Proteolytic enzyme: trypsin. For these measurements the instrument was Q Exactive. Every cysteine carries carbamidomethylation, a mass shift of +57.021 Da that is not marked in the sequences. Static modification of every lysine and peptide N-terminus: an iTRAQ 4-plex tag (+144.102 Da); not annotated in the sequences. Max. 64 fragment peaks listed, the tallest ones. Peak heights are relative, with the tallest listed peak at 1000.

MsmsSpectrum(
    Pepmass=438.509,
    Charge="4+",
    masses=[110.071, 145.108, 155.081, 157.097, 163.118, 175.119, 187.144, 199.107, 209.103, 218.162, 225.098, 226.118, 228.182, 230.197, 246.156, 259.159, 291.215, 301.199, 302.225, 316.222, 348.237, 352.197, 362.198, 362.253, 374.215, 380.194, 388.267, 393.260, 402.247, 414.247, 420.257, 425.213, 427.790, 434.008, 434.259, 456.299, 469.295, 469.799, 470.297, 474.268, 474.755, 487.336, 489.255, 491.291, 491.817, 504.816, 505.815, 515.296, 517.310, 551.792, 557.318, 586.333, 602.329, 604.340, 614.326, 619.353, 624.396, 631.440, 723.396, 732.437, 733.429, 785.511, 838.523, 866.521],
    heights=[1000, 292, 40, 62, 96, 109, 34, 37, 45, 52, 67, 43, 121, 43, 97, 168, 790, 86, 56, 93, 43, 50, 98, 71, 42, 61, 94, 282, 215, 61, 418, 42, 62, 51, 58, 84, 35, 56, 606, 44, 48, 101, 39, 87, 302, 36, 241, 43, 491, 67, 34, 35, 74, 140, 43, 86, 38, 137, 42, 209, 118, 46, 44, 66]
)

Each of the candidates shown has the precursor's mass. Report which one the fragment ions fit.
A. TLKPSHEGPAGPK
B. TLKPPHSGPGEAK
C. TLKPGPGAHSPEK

TLKPGPGAHSPEK, labeled C.

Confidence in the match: very high, 99%
Peaks accounted for:
291.215: y1
420.257: y2
517.310: y3
259.159: y3++
604.340: y4
246.156: b1
631.440: b3
316.222: b3++
785.511: b5
393.260: b5++
470.297: b7++
505.815: b8++
402.247: y2-H2O
586.333: y4-H2O
723.396: y5-H2O
362.198: y5-H2O++
474.755: y8-H2O++
551.792: y10-H2O++
218.162: a1
434.008: prec-H2O++++
155.081: internal PG
209.103: internal AH
225.098: internal HS
226.118: internal PGA
380.194: internal PGPGA
110.071: imm(H)
145.108: cleaved tag
434.259: prec-H2O++++ 13C